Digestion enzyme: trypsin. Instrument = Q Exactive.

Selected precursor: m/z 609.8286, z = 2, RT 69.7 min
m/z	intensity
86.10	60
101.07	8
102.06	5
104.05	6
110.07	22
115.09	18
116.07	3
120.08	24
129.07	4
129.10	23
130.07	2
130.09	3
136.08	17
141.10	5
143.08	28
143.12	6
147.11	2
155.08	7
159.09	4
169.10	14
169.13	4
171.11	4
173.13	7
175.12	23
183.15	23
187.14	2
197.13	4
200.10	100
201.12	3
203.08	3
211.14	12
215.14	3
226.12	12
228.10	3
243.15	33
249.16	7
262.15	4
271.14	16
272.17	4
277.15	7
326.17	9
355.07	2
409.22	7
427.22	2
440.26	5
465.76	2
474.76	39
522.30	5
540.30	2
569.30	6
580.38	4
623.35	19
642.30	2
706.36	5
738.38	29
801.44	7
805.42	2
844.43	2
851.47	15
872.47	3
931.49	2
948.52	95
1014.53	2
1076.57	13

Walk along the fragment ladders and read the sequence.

For the precursor at m/z 609.8286 in charge state 2+, the neutral mass is 1217.643 Da.

From the C-terminus, the y series, with water plus one proton (19.018) as its origin:
y1 175.12: +156.10 = R
y2 262.15: +87.03 = S
y3 409.22: +147.07 = F
y4 522.30: +113.08 = L/I
y5 623.35: +101.05 = T
y6 738.38: +115.03 = D
y7 851.47: +113.09 = L/I
y8 948.52: +97.05 = P
y(n) 1076.57: +128.05 = a mass that would fit Q, or A + G
From the last y ion up to MH+: 142.08 = possibly A + A

b ions, from the N-terminus, starting at a proton (1.007):
b2 143.08: +142.07 = possibly A + A
b3 200.10: +57.02 = G
b4 271.14: +71.04 = A

That gives <gap 142.07>GAPLDTLFSR; these steps do not settle the rest. Any L could be I.

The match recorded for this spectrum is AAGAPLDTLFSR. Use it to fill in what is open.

142.07: AA, 142.074 by calculation
Calculated mass 1217.640 Da; observed 1217.643 Da.

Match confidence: 99%
Fragment ions: 86.10 -> imm(L/I), 101.07 -> AG-CO internal, 115.09 -> a2, 120.08 -> imm(F), 129.07 -> AG internal, 141.10 -> AP-CO internal, 143.08 -> b2, 169.10 -> AP internal, 175.12 -> y1, 183.15 -> PL-CO internal, 187.14 -> TL-CO internal, 197.13 -> TL-H2O internal, 200.10 -> b3, 211.14 -> PL internal, 215.14 -> TL internal, 226.12 -> GAP internal, 243.15 -> a4, 262.15 -> y2, 271.14 -> b4, 326.17 -> PLD internal, 409.22 -> y3, 427.22 -> PLDT internal, 465.76 -> y8-H2O++, 474.76 -> y8++, 522.30 -> y4, 623.35 -> y5, 738.38 -> y6, 851.47 -> y7, 931.49 -> y8-NH3, 948.52 -> y8, 1076.57 -> y10